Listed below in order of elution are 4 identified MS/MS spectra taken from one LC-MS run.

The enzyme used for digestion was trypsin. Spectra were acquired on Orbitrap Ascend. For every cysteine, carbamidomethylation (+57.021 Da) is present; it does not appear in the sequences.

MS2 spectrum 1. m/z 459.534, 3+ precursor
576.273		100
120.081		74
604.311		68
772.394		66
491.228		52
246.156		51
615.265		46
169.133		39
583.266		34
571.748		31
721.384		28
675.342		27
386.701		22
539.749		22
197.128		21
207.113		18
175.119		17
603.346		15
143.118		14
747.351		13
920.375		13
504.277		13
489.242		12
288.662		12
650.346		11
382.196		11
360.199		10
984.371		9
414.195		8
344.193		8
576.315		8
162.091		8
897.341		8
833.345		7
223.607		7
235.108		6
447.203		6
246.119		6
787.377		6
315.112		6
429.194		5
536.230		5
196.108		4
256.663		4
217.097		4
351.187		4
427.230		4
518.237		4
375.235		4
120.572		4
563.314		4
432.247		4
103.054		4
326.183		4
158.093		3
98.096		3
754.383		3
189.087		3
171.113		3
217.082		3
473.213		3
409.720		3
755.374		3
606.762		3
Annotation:
y1 +R 175.119
y2 +A 246.156
y6++ 414.195
y8++ +ED 536.230
y9++ +A 571.748
y10++ +S 615.265
b2 +FS 235.108
y1-NH3 158.093
y6-CH4SO++ 382.196
y9-CH4SO++ 539.749
y10-CH4SO++ 583.266
b2-H2O 217.097
a2 207.113
F immonium 120.081
Candidate peptides: {"FSAEDM[Oxidation]RYDAR": "confident, 99%"}
PTMs: oxidation on M6
Chemical formula: C57H85N17O21S
Theoretical neutral mass: 1375.5827 Da
Bond coverage: 6 of 10
Neutral mass: 1375.580 Da

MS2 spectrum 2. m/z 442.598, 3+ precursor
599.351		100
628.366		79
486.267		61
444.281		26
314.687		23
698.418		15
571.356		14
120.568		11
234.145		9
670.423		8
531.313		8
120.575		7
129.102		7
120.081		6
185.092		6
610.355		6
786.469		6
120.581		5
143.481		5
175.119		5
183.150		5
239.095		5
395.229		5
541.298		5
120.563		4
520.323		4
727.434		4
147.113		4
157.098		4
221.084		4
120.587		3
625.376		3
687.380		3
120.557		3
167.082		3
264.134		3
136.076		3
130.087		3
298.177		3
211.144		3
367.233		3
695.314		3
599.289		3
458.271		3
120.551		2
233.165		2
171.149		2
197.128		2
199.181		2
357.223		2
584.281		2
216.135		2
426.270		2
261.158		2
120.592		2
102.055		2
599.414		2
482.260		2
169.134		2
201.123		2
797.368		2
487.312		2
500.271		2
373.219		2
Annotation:
y1 +K 147.113
y2 +S 234.145
y4 +PI 444.281
y5 +S 531.313
y6 +P 628.366
y6++ 314.687
y7 +V 727.434
b3 +RTV 357.223
b4 +E 486.267
b5 +I 599.351
b6 +V 698.418
y1-H2O 129.102
y1-NH3 130.087
y2-H2O 216.135
y4-H2O 426.270
y6-H2O 610.355
b2-H2O++ 120.575
a4 458.271
a5 571.356
a6 670.423
int PS-CO 157.098
int PS-H2O 167.082
int VP-CO 169.134
int PI-CO 183.150
int PS 185.092
int VP 197.128
int TV 201.123
int PI 211.144
int SPI 298.177
int PSPI 395.229
int PSPIS 482.260
E immonium 102.055
Candidate peptides: {"RTVEIVPSPISK": "confident, 99%"}
PTMs: none
Chemical formula: C59H104N16O18
Theoretical neutral mass: 1324.7715 Da
Bond coverage: 8 of 11
Neutral mass: 1324.772 Da

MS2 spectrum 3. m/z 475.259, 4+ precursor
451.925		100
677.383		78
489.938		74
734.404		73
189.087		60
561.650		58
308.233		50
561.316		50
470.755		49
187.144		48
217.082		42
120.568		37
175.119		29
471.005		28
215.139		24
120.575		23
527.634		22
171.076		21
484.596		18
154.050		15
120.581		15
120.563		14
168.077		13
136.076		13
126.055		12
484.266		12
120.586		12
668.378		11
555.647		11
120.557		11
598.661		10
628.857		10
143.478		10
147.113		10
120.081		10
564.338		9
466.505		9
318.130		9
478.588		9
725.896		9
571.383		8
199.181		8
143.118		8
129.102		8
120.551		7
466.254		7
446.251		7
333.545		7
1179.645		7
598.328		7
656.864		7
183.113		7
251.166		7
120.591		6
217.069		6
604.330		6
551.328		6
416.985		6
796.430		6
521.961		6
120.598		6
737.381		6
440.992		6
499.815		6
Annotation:
y1 +R 175.119
y4++ +GLR 251.166
y8++ 499.815
y8+++ 333.545
y9++ +E 564.338
y10++ +E 628.857
y11++ +P 677.383
y11+++ 451.925
y12++ +N 734.404
y12+++ 489.938
y13+++ +L 527.634
y14+++ +T 561.316
y15+++ +E 604.330
b2 +SE 217.082
b3 +T 318.130
y11-H2O++ 668.378
y12-NH3++ 725.896
a2 189.087
p-H2O++++ 470.755
p-NH3++++ 471.005
int TL-CO 187.144
int TL 215.139
y14+++ 13C 561.650
Candidate peptides: {"SETLNPEEIRVEGLRR": "confident, 98%"}
PTMs: none
Chemical formula: C79H136N26O28
Theoretical neutral mass: 1897.0017 Da
Bond coverage: 10 of 15
Neutral mass: 1897.007 Da

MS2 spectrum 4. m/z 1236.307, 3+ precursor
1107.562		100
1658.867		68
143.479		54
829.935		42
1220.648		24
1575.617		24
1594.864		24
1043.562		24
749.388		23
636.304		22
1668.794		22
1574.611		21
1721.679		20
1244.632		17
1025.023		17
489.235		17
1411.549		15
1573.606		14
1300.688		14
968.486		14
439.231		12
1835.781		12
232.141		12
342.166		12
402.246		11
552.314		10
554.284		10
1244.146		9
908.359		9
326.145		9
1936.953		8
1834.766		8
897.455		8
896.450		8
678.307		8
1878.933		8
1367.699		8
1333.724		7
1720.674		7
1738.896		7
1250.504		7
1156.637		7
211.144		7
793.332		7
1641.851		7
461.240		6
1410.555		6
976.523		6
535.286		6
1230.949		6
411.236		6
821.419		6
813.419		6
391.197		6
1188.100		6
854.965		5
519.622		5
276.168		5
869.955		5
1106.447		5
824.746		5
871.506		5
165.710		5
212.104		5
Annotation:
y2 +GR 232.141
y4 +AV 402.246
y10 1107.562
y10++ 554.284
y11 +L 1220.648
y12 +L 1333.724
y15 +PNN 1658.867
y15++ 829.935
y32++ 1641.851
b13 1367.699
b16 +GED 1668.794
b18 +PL 1878.933
b19++ +G 968.486
b20++ +I 1025.023
b24++ 1244.146
b25++ +L 1300.688
y10-CH4SO 1043.562
y15-CH4SO 1594.864
y15-NH3++ 821.419
int PI 211.144
int NP 212.104
int PNN 326.145
int IPNN 439.231
int PNNLL 552.314
Candidate peptides: {"YFNPIGAHPSGLIGEDPLGIPNNLLPYM[Oxidation]AQVAVGR": "fairly confident, 90%"}
PTMs: oxidation on M28
Chemical formula: C169H260N44O48S
Theoretical neutral mass: 3705.8977 Da
Bond coverage: 11 of 34
Neutral mass: 3705.899 Da